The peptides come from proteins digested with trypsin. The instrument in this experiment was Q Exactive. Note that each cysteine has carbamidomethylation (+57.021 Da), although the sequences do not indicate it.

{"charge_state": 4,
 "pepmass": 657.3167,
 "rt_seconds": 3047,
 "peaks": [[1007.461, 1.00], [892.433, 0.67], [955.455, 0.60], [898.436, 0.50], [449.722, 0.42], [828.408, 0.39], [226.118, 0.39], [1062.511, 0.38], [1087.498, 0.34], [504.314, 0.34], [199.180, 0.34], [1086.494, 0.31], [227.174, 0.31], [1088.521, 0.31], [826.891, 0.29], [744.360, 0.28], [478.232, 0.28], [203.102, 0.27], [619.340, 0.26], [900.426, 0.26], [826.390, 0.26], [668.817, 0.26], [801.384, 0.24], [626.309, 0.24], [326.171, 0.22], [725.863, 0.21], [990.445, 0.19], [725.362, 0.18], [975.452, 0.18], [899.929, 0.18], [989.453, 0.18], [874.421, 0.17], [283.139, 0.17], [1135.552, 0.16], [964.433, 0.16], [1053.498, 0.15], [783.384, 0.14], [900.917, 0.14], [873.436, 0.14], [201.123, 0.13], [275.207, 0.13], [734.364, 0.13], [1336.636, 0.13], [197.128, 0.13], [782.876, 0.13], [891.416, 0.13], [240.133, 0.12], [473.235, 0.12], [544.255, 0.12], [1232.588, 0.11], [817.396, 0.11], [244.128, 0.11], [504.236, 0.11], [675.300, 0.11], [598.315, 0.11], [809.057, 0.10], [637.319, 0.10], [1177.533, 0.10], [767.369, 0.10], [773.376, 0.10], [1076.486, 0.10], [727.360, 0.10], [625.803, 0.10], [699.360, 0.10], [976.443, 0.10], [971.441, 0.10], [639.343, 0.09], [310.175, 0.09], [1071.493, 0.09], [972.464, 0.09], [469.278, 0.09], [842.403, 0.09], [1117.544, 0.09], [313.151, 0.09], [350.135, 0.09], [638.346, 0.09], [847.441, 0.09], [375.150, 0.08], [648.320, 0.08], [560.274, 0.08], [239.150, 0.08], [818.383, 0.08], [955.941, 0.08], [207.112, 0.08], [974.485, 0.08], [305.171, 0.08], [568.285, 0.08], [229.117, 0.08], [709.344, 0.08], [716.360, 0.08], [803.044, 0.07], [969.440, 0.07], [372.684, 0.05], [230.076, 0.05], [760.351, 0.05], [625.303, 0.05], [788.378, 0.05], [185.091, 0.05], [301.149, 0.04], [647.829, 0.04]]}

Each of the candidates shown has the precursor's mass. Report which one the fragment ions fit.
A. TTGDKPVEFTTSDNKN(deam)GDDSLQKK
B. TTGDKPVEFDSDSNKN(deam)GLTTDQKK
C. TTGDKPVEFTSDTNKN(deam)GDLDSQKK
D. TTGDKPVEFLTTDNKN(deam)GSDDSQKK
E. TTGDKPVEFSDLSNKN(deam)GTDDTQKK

E; TTGDKPVEFSDLSNKN(deam)GTDDTQKK.

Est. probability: 0.99
What each peak is: {"y2": 275.207, "y4": 504.314, "y5": 619.340, "y5++": 310.175, "y6": 734.364, "y8": 892.433, "y9": 1007.461, "y9++": 504.236, "y10": 1135.552, "y10++": 568.285, "y11++": 625.303, "y12": 1336.636, "y12++": 668.817, "y13++": 725.362, "y14++": 782.876, "y15++": 826.390, "y16++": 899.929, "y17++": 964.433, "y23+++": 842.403, "b2": 203.102, "b4": 375.150, "b7": 699.360, "b8": 828.408, "b10": 1062.511, "b11": 1177.533, "y6-H2O": 716.360, "y7-H2O": 817.396, "y7-NH3": 818.383, "y8-H2O": 874.421, "y9-H2O": 989.453, "y9-NH3": 990.445, "y10-H2O": 1117.544, "y11-NH3": 1232.588, "y16-NH3++": 891.416, "y17-NH3++": 955.941, "y19-H2O++": 1053.498, "b2-H2O": 185.091, "b15-H2O++": 801.384, "PV internal": 197.128, "LS internal": 201.123, "VE internal": 229.117, "DK internal": 244.128, "GDK internal": 301.149, "PVE internal": 326.171, "FSD internal": 350.135, "PVEF internal": 473.235, "PVEFS internal": 560.274, "PVEFSD internal": 675.300, "y13++ M+1": 725.863, "y14++ M+1": 783.384, "y15++ M+1": 826.891, "y16++ M+1": 900.426}